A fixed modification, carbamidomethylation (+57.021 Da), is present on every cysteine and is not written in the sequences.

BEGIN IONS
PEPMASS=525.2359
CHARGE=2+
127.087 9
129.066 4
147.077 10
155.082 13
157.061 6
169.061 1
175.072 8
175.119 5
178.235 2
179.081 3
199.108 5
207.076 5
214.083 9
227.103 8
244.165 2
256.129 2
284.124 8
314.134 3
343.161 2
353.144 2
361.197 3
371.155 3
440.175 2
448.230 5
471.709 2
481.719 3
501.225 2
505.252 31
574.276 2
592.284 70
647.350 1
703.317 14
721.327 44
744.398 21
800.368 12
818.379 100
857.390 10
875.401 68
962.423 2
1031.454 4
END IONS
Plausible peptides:
#1 SSGPESGSWR, probability 0.99
Modifications: none
Formula: C43H64N14O17
Error: -0.1 ppm
Stretches of unproven order: none
Interpreted peaks: 127.087 -> internal GP-CO | 147.077 -> a(2)+ | 155.082 -> internal GP | 157.061 -> b(2)-H2O+ | 175.072 -> b(2)+ | 175.119 -> y(1)+ | 199.108 -> internal PE-CO | 214.083 -> b(3)-H2O+ | 227.103 -> internal PE | 284.124 -> internal GPE | 314.134 -> internal PES | 361.197 -> y(2)+ | 371.155 -> internal SGPE | 440.175 -> b(5)-H2O+ | 448.230 -> y(3)+ | 481.719 -> y(9)++ | 505.252 -> y(4)+ | 574.276 -> y(5)-H2O+ | 592.284 -> y(5)+ | 703.317 -> y(6)-H2O+ | 721.327 -> y(6)+ | 800.368 -> y(7)-H2O+ | 818.379 -> y(7)+ | 857.390 -> y(8)-H2O+ | 875.401 -> y(8)+

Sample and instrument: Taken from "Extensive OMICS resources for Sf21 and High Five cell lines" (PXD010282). The study covers Spodoptera frugiperda and Trichoplusia ni. Conditions of this sample: strain: High Five; material: cells; extract: tryptic peptides, high pH reversed-phase prefractionated; method: MaxQuant Andromeda peak list, HCD FTMS. Protease: trypsin. The software merged each recognised isotope cluster into one peak at charge 1.